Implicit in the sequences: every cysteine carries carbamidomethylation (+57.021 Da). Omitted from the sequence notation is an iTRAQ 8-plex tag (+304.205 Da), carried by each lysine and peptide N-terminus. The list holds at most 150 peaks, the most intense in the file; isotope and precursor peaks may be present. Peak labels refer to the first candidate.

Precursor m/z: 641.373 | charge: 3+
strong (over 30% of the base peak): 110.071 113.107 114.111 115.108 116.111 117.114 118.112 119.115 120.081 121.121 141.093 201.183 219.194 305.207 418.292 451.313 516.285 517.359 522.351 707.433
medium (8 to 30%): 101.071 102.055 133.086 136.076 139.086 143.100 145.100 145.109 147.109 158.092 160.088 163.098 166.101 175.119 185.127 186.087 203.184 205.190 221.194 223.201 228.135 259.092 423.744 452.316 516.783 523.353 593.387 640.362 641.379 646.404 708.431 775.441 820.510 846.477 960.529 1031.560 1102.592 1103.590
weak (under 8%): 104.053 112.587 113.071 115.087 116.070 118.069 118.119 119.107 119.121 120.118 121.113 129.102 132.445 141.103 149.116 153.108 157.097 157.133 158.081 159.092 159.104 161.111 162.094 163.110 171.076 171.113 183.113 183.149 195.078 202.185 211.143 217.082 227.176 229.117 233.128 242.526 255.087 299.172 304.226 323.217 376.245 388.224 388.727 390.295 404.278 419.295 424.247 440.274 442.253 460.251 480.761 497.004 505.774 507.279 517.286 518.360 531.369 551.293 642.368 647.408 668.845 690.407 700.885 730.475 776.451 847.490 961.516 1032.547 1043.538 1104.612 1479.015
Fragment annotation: 451.313 y1 +K, 522.351 y2 +A, 593.387 y3 +A, 707.433 y4 +N, 820.510 y5 +I, 418.292 b1 +L, 517.359 b2 +V, 646.404 b3 +E, 775.441 b4 +E, 846.477 b5 +A, 960.529 b6 +N, 1031.560 b7 +A, 1102.592 b8 +A, 690.407 y4-NH3, 390.295 a1, 102.055 imm. E, 305.207 intact tag, 113.107 tag reporter, 114.111 tag reporter, 115.108 tag reporter, 116.111 tag reporter, 117.114 tag reporter, 118.112 tag reporter, 118.119 tag reporter, 119.107 tag reporter, 119.115 tag reporter, 119.121 tag reporter, 120.118 tag reporter, 121.113 tag reporter, 121.121 tag reporter, 419.295 b1 M+1, 452.316 y1 M+1, 518.360 b2 M+1, 523.353 y2 M+1, 647.408 b3 M+1, 708.431 y4 M+1, 776.451 b4 M+1, 1103.590 b8 M+1
Rank 1: LVEEANAAINAAK [0.99]
Elemental formula: C70[13C]14H144N22[15N]2O26; Intensity explained: 54%; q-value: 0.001; Protein: Uncharacterized protein (MAE_46700, B0JUP4); Precursor neutral mass: 1921.097 Da; Residues whose order the peaks leave open: none

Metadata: Species sampled: Microcystis aeruginosa. Sample details: strain: FACHB-905; material: cells; medium: BG-11 with varied phosphorus; time: 7 days; mixed conditions: phosphorus 5.4 mg/L (2 replicates), 0.054 mg/L (3 replicates), 0 mg/L (3 replicates); fraction: SCX fraction 10. Proteolysis: trypsin. How were the spectra acquired? On Q Exactive HF, using HCD.